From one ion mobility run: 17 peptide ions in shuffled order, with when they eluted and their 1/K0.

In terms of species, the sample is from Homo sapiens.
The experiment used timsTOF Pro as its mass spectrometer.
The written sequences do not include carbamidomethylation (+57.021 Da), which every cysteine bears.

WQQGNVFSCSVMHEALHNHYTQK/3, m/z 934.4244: 52.9 min, 1/K0 1.101
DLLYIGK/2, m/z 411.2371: 53.6 min, 1/K0 0.774
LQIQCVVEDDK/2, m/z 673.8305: 48.0 min, 1/K0 0.971
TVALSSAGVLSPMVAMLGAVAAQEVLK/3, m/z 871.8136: 112.8 min, 1/K0 1.127
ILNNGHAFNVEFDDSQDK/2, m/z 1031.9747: 52.3 min, 1/K0 1.184
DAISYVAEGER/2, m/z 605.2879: 43.5 min, 1/K0 0.903
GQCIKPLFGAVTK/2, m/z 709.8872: 45.5 min, 1/K0 1.011
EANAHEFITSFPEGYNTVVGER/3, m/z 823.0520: 68.3 min, 1/K0 0.940
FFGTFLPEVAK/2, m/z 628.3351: 77.9 min, 1/K0 0.936
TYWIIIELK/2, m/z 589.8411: 87.2 min, 1/K0 0.923
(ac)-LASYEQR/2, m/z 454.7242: 23.1 min, 1/K0 0.797
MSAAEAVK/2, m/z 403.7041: 18.1 min, 1/K0 0.776
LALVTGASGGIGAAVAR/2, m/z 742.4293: 60.3 min, 1/K0 1.026
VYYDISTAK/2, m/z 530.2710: 37.1 min, 1/K0 0.861
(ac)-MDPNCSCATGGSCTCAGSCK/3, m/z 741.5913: 36.5 min, 1/K0 0.985
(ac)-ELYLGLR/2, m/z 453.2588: 41.6 min, 1/K0 0.820
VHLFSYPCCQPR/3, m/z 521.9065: 44.5 min, 1/K0 0.800